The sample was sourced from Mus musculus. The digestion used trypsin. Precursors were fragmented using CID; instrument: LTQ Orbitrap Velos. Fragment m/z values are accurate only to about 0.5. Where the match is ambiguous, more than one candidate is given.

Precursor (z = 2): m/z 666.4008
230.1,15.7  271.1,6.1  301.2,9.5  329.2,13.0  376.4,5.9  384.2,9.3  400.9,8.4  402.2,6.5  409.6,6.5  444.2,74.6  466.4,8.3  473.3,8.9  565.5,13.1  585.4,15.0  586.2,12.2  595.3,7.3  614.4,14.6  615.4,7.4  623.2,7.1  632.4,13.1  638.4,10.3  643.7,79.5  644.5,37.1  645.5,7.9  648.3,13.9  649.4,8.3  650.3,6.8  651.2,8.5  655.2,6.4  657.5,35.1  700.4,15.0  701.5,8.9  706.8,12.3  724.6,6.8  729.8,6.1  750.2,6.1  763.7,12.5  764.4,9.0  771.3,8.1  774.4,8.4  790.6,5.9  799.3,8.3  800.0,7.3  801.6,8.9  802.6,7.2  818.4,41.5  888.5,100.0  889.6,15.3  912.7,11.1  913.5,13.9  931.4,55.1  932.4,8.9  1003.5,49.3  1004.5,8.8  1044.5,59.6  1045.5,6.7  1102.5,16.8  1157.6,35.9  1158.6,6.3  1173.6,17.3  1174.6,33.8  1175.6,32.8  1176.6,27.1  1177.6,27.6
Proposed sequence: [TMT6plex]-VDSTWLLLR
Conf.: confident, 99%
Not ruled out: none
Molecular formula: C59[13C]4H103N14[15N]O16 | Calculated mass: 1330.7812 Da | Precursor mass error: +4.4 ppm | Share of listed intensity explained: 51% | Backbone bonds with an ion: 8 of 8 | Taxon: Mus musculus | Observed mass: 1330.787 Da
Peak identities:
230.1,15.7 [unassigned]  271.1,6.1 [y2-NH3]  301.2,9.5 [a1]  329.2,13.0 [b1]  376.4,5.9 [unassigned]  384.2,9.3 [y3-NH3]  400.9,8.4 [unassigned]  402.2,6.5 [unassigned]  409.6,6.5 [unassigned]  444.2,74.6 [b2]  466.4,8.3 [unassigned]  473.3,8.9 [unassigned]  565.5,13.1 [unassigned]  585.4,15.0 [unassigned]  586.2,12.2 [unassigned]  595.3,7.3 [unassigned]  614.4,14.6 [unassigned]  615.4,7.4 [unassigned]  623.2,7.1 [unassigned]  632.4,13.1 [b4]  638.4,10.3 [unassigned]  643.7,79.5 [unassigned]  644.5,37.1 [unassigned]  645.5,7.9 [unassigned]  648.3,13.9 [unassigned]  649.4,8.3 [unassigned]  650.3,6.8 [unassigned]  651.2,8.5 [unassigned]  655.2,6.4 [unassigned]  657.5,35.1 [precursor-H2O^2+]  700.4,15.0 [y5]  701.5,8.9 [y5 M+1]  706.8,12.3 [unassigned]  724.6,6.8 [unassigned]  729.8,6.1 [unassigned]  750.2,6.1 [unassigned]  763.7,12.5 [unassigned]  764.4,9.0 [unassigned]  771.3,8.1 [unassigned]  774.4,8.4 [unassigned]  790.6,5.9 [unassigned]  799.3,8.3 [unassigned]  800.0,7.3 [unassigned]  801.6,8.9 [y6]  802.6,7.2 [unassigned]  818.4,41.5 [b5]  888.5,100.0 [y7]  889.6,15.3 [y7 M+1]  912.7,11.1 [unassigned]  913.5,13.9 [b6-H2O]  931.4,55.1 [b6]  932.4,8.9 [b6 M+1]  1003.5,49.3 [y8]  1004.5,8.8 [y8 M+1]  1044.5,59.6 [b7]  1045.5,6.7 [b7 M+1]  1102.5,16.8 [unassigned]  1157.6,35.9 [b8]  1158.6,6.3 [b8 M+1]  1173.6,17.3 [unassigned]  1174.6,33.8 [unassigned]  1175.6,32.8 [unassigned]  1176.6,27.1 [unassigned]  1177.6,27.6 [unassigned]